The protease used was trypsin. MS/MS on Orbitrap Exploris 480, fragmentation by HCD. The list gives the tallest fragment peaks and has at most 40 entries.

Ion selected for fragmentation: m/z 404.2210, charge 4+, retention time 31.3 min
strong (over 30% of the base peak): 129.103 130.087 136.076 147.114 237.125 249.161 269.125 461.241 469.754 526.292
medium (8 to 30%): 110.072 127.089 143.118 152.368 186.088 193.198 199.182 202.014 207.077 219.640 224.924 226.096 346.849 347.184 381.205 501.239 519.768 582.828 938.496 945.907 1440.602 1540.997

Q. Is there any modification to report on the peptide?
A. Nope.

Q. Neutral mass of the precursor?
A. 1612.855 Da; that is (m/z − 1.00728) times 4.

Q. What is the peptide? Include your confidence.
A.
* NATYILNEKEYKK (99%)

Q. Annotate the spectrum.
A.
* 129.10 = y_1-18
* 130.09 = y_1-17
* 136.08 = Y immonium
* 147.11 = y_1
* 186.09 = b_2
* 219.64 = y_3^2
* 269.13 = b_3-18
* 461.24 = y_7-17^2
* 469.75 = y_7^2
* 526.29 = y_8^2
* 582.83 = y_9^2
* 938.50 = y_7

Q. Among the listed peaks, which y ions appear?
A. y1, y3, y7, y8 and y9.

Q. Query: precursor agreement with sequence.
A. theoretical_mz=404.2188; error=+5.5 ppm.

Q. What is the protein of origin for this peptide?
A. Nebulin isoform X1 (NEB, A0ABM5F1Q5, Pogona vitticeps), residues 6517 to 6529.

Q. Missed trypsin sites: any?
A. Total missed: 2 (after K9 and K12).